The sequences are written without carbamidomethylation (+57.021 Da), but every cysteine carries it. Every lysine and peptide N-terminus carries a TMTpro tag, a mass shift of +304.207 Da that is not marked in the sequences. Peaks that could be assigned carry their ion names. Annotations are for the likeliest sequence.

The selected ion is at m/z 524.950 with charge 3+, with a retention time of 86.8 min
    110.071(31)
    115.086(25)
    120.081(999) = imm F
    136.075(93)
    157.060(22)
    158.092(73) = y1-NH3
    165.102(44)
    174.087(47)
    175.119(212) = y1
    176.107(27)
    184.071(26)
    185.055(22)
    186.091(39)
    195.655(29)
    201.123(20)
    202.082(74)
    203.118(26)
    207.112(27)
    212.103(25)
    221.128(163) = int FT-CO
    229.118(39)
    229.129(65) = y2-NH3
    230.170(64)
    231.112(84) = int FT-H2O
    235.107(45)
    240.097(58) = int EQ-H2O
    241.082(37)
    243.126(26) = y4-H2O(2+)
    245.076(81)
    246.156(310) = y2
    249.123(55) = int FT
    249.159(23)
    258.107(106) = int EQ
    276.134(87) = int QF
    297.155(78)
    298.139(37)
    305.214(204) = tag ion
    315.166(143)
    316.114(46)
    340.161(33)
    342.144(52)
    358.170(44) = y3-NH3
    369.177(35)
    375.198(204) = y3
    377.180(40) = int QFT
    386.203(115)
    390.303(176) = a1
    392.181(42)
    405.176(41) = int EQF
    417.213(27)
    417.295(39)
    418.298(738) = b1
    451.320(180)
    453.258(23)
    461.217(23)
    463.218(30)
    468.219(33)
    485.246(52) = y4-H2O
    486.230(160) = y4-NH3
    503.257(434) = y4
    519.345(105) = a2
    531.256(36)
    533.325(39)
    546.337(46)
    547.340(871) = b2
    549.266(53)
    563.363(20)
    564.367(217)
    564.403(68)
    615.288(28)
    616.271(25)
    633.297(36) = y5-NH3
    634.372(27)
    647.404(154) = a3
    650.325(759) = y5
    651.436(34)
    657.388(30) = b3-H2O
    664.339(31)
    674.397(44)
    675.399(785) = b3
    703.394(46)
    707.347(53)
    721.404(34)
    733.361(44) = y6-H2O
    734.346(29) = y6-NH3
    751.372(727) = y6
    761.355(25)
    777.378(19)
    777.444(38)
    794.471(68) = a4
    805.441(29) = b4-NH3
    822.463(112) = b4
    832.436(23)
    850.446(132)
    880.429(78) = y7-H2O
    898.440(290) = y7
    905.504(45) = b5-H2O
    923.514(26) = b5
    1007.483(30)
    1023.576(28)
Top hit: LEQFTFQEAR
Estimated probability: 99%
Modified residues: only the fixed ones
Formula: C65[13C]7H110N16[15N]2O21
Bond coverage: 9 of 9
From protein: Aggrecan core protein (Acan, Q61282)
Residues: 595-604
Protein's organism: Mus musculus
Residues the ladder does not order: none

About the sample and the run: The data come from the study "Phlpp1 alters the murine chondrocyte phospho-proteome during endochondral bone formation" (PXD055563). The sample was obtained from Mus musculus. Sample details: material: chondrocytes; extract: total protein (unenriched); fraction: 06. The digestion used trypsin. The experiment used Orbitrap Fusion Lumos as its mass spectrometer.